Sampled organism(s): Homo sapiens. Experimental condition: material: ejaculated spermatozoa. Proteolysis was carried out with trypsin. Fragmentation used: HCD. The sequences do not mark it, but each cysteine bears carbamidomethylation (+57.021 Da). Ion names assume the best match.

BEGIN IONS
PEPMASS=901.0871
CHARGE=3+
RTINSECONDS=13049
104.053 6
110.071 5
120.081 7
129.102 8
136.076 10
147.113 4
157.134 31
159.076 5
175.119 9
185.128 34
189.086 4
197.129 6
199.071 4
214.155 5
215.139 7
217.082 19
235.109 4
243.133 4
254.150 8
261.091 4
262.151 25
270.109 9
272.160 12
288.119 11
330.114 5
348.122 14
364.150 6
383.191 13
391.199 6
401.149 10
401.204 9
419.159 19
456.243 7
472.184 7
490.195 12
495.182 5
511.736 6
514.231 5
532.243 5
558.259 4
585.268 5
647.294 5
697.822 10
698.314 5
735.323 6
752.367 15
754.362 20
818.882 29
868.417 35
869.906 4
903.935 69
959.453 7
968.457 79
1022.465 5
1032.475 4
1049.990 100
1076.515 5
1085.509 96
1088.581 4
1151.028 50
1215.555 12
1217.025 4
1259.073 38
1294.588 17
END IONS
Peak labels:
175.119	y1 +R
262.151	y2 +S
735.323	y7
1022.465	y9 +MR
511.736	y9++
647.294	y12++ +AAE
697.822	y13++ +T
754.362	y14++ +L
818.882	y15++ +E
868.417	y16++ +V
903.935	y17++ +A
968.457	y18++ +E
1049.990	y19++ +Y
1085.509	y20++ +A
1151.028	y21++ +M
1215.555	y22++ +E
1259.073	y23++ +S
1294.588	y24++ +A
185.128	b2 +IA
272.160	b3 +S
401.204	b4 +E
532.243	b5 +M
959.453	y18-H2O++
254.150	b3-H2O
383.191	b4-H2O
514.231	b5-H2O
585.268	b6-H2O
157.134	a2
159.076	int(AS)
189.086	int(SE-CO)
197.129	int(LT-H2O)
199.071	int(SE-H2O)
215.139	int(LT)
217.082	int(SE)
235.109	int(AY)
243.133	int(EL)
261.091	int(EM)
270.109	int(ASE-H2O)
288.119	int(ASE)
330.114	int(SEM-H2O)
348.122	int(SEM)
364.150	int(AYE)
419.159	int(ASEM)
104.053	imm. M
136.076	imm. Y
Best candidate: IASEMAYEAVELTAAEMRGTGEESR
P(correct): 99%
Modifications: none
Formula: C111H181N31O43S2
Bonds covered: 17 of 24
Order taken from the database: A14-E16, M17-R18, G19-E23